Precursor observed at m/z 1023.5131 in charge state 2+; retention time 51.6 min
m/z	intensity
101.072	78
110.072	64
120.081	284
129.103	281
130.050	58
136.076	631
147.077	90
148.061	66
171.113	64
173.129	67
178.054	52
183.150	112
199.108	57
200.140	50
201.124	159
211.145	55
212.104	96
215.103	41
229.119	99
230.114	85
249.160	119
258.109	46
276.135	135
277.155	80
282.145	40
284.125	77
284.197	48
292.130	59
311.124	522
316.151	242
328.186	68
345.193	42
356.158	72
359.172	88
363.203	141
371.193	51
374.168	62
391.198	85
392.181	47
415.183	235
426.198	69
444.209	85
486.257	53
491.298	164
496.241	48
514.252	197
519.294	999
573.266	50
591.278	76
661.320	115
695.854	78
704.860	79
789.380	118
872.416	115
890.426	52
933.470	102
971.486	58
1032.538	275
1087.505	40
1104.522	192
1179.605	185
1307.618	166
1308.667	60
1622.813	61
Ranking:
  KAYGVPTTDVFQTVDLYE | 99%
Modified residues: none
Theoretical neutral mass: 2044.9993 Da
Precursor mass error: +6.0 ppm
Share of listed intensity explained: 73%
Cleavages seen: 10 of 17
Order not shown by the fragments: K1-A2, G4-V5, P6-D9, Q12-T13, V14-D15
Assignments: 148.061 y1 +E, 311.124 y2 +Y, 200.140 b2 +KA, 363.203 b3 +Y, 519.294 b5 +GV, 933.470 b9, 1032.538 b10 +V, 1179.605 b11 +F, 704.860 b13(2+) +QT, 1622.813 b15 +VD, 130.050 y1-H2O, 345.193 b3-H2O, 695.854 b13-H2O(2+), 491.298 a5, 171.113 int PT-CO, 173.129 int TV-CO, 199.108 int PT, 201.124 int TV, 212.104 int QT-H2O, 215.103 int DV, 229.119 int DL, 230.114 int QT, 249.160 int LY-CO, 276.135 int FQ, 277.155 int LY, 292.130 int AYG, 316.151 int TDV, 328.186 int VDL, 391.198 int AYGV, 392.181 int DLY, 415.183 int PTTD, 444.209 int QTVD, 514.252 int PTTDV, 661.320 int PTTDVF, 101.072 immonium Q, 120.081 immonium F, 136.076 immonium Y

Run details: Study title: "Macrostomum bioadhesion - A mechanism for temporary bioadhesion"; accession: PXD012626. Source species: Macrostomum lignano. Sample conditions: strain: DV1; material: tail tissue; extract: deglycosylated. Digestion of the proteins employed Lys-N. These are HCD spectra acquired on Q Exactive.